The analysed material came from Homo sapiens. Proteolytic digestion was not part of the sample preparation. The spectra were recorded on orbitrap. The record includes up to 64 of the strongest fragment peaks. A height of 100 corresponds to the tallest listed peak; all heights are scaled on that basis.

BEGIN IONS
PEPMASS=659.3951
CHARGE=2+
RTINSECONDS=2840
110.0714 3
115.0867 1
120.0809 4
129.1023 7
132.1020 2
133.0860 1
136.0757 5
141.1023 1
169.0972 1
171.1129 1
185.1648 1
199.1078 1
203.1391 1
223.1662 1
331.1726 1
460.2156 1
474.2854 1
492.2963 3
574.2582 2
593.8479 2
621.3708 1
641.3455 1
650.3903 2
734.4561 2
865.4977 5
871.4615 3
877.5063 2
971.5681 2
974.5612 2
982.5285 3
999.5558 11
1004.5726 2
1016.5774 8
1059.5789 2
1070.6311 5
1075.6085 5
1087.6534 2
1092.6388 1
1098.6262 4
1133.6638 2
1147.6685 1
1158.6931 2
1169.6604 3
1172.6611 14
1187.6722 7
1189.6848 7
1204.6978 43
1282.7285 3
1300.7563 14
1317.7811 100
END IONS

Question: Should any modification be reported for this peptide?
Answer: The answer is no.

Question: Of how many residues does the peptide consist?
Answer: Its length is 11 residues.

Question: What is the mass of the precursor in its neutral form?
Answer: 1316.776 Da [(m/z − 1.00728) × 2].

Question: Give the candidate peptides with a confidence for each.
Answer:
1. KPARMLYRVAL (prob. 99%)

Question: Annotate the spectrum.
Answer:
y1	132.1020
immonium Y	136.0757
y2	203.1391
b10++	593.8479
y5	621.3708
prec-H2O++	650.3903
y6	734.4561
y7	865.4977
b8-NH3	999.5558
y8-NH3	1004.5726
b8	1016.5774
y9-NH3	1075.6085
y9	1092.6388
b9-NH3	1098.6262
b10-NH3	1169.6604
y10-NH3	1172.6611
y10	1189.6848
prec	1317.7811

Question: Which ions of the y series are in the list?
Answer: y1, y2, y5, y6, y7, y9 and y10.